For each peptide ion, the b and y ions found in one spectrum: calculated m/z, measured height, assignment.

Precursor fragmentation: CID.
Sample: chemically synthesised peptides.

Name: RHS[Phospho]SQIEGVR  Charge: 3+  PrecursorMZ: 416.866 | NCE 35
147.587 [2%] "b2++"
175.119 [7%] "y1+"
230.629 [1%] "y4++"
231.086 [1%] "b3++"
274.187 [5%] "y2+"
287.171 [12%] "y5++"
294.167 [13%] "b2+"
331.209 [41%] "y3+"
338.632 [53%] "b5++"
351.201 [4%] "y6++"
394.717 [17%] "y7++"
395.174 [57%] "b6++"
460.251 [100%] "y4+"
461.166 [18%] "b3+"
478.216 [4%] "y8++"
488.206 [4%] "b8++"
537.740 [2%] "b9++"
546.745 [5%] "y9++"
548.198 [2%] "b4+"
573.336 [39%] "y5+"
676.256 [14%] "b5+"
701.394 [2%] "y6+"
788.426 [2%] "y7+"
789.340 [2%] "b6+"

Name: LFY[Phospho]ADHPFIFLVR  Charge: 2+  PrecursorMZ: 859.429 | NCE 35
261.160 [1%] "b2+"
274.187 [2%] "y2+"
387.271 [5%] "y3+"
414.160 [2%] "b6++"
462.686 [1%] "b7++"
504.189 [12%] "b3+"
514.806 [5%] "y8++"
534.340 [21%] "y4+"
572.319 [3%] "y9++"
575.227 [7%] "b4+"
607.838 [1%] "y10++"
647.424 [9%] "y5+"
666.297 [1%] "b10++"
690.253 [26%] "b5+"
722.839 [6%] "b11++"
729.352 [32%] "y11++"
772.373 [6%] "b12++"
794.492 [7%] "y6+"
802.887 [12%] "y12++"
827.312 [68%] "b6+"
891.545 [100%] "y7+"
924.365 [1%] "b7+"
1028.604 [47%] "y8+"
1071.434 [8%] "b8+"
1143.631 [18%] "y9+"
1184.518 [18%] "b9+"
1214.668 [13%] "y10+"
1331.586 [7%] "b10+"
1444.670 [6%] "b11+"
1457.698 [3%] "y11+"
1543.739 [13%] "b12+"

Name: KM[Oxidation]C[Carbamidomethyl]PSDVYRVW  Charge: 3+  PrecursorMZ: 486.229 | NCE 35
205.097 [9%] "y1+"
276.138 [2%] "b2+"
304.166 [3%] "y2+"
310.630 [14%] "b5++"
312.169 [9%] "y4++"
361.703 [25%] "y5++"
368.144 [22%] "b6++"
417.678 [94%] "b7++"
419.216 [18%] "y6++"
436.168 [7%] "b3+"
460.267 [17%] "y3+"
462.732 [2%] "y7++"
499.210 [8%] "b8++"
511.259 [4%] "y8++"
577.260 [8%] "b9++"
591.274 [5%] "y9++"
620.253 [7%] "b5+"
623.330 [100%] "y4+"
626.794 [55%] "b10++"
664.792 [6%] "y10++"
722.398 [14%] "y5+"
735.280 [28%] "b6+"
834.348 [5%] "b7+"
837.425 [14%] "y6+"

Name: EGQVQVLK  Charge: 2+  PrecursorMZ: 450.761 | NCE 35
147.113 [22%] "y1+"
260.197 [30%] "y2+"
315.130 [2%] "b3+"
357.729 [6%] "y6++"
359.265 [60%] "y3+"
414.198 [2%] "b4+"
487.324 [100%] "y4+"
586.392 [30%] "y5+"
641.325 [1%] "b6+"
714.451 [2%] "y6+"
754.409 [5%] "b7+"

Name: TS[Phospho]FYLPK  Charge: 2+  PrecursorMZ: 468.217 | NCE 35
147.113 [9%] "y1+"
244.166 [100%] "y2+"
260.660 [3%] "y4++"
269.053 [24%] "b2+"
334.194 [4%] "y5++"
357.250 [54%] "y3+"
416.122 [5%] "b3+"
520.313 [40%] "y4+"
579.185 [29%] "b4+"
667.381 [73%] "y5+"
692.269 [22%] "b5+"
789.322 [9%] "b6+"
834.380 [11%] "y6+"

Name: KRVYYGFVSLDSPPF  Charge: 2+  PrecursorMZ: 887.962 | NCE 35
263.139 [15%] "y2+"
285.203 [1%] "b2+"
360.192 [77%] "y3+"
384.272 [2%] "b3+"
447.224 [28%] "y4+"
547.335 [5%] "b4+"
550.798 [1%] "b9++"
562.251 [2%] "y5+"
607.340 [2%] "b10++"
664.854 [8%] "b11++"
675.335 [2%] "y6+"
708.370 [6%] "b12++"
710.398 [12%] "b5+"
756.896 [34%] "b13++"
762.367 [11%] "y7+"
767.420 [5%] "b6+"
805.422 [20%] "b14++"
823.914 [4%] "y14++"
861.435 [6%] "y8+"
914.488 [14%] "b7+"
1008.504 [1%] "y9+"
1013.557 [39%] "b8+"
1065.525 [2%] "y10+"
1100.589 [7%] "b9+"
1213.673 [22%] "b10+"
1228.589 [3%] "y11+"
1328.700 [100%] "b11+"
1415.732 [63%] "b12+"
1512.785 [6%] "b13+"
1646.821 [2%] "y14+"

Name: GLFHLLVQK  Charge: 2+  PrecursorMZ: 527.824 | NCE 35
171.113 [2%] "b2+"
228.124 [3%] "b4++"
275.171 [8%] "y2+"
300.708 [1%] "y5++"
318.181 [2%] "b3+"
341.208 [1%] "b6++"
369.237 [48%] "y6++"
374.240 [20%] "y3+"
442.771 [100%] "y7++"
455.240 [17%] "b4+"
487.324 [33%] "y4+"
499.313 [3%] "y8++"
568.324 [26%] "b5+"
600.408 [57%] "y5+"
681.408 [33%] "b6+"
737.467 [50%] "y6+"
780.477 [41%] "b7+"
884.535 [20%] "y7+"
908.535 [27%] "b8+"

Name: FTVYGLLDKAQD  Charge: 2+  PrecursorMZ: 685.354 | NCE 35
249.123 [2%] "b2+"
262.103 [4%] "y2+"
333.140 [3%] "y3+"
348.192 [3%] "b3+"
430.230 [5%] "y8++"
461.235 [9%] "y4+"
511.255 [7%] "b4+"
519.287 [3%] "b9++"
554.805 [12%] "b10++"
561.295 [6%] "y10++"
568.277 [5%] "b5+"
576.262 [23%] "y5+"
611.819 [6%] "y11++"
618.835 [100%] "b11++"
794.445 [12%] "b7+"
802.430 [8%] "y7+"
859.452 [23%] "y8+"
909.472 [11%] "b8+"
1022.515 [20%] "y9+"
1037.567 [11%] "b9+"
1108.604 [29%] "b10+"
1121.584 [5%] "y10+"
1236.662 [1%] "b11+"

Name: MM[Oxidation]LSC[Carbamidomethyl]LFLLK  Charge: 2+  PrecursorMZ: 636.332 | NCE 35
260.197 [4%] "y2+"
279.083 [20%] "b2+"
373.281 [8%] "y3+"
392.167 [13%] "b3+"
479.199 [3%] "b4+"
497.294 [1%] "y8++"
520.349 [11%] "y4+"
570.811 [21%] "y9++"
752.314 [8%] "b6+"
793.464 [16%] "y6+"
880.496 [54%] "y7+"
899.382 [5%] "b7+"
993.580 [100%] "y8+"
1012.466 [8%] "b8+"
1125.551 [11%] "b9+"
1140.616 [5%] "y9+"